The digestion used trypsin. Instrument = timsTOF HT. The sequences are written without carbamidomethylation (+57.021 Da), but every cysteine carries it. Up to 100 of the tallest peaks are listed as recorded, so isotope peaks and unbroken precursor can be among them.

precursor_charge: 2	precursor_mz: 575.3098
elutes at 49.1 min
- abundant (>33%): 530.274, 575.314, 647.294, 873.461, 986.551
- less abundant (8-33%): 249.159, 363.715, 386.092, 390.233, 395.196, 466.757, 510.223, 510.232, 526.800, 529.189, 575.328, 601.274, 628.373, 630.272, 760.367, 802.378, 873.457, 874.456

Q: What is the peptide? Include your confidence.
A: YLILHN[+0.9840]GYR (prob. 0.98)

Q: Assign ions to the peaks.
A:
y8 986.55
y5 647.29
y5-NH3 630.27
a2 249.16
y3 395.20
y4 510.23
b3 390.23
y7 873.46
y6 760.37

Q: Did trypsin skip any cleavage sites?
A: There are none.

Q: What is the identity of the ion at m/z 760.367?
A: m/z: 760.367 | Ion: y6 | Description: the last 6 residues (LHNGYR), charge 1+

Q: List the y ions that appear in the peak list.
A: y3, y4, y5, y6, y7 and y8.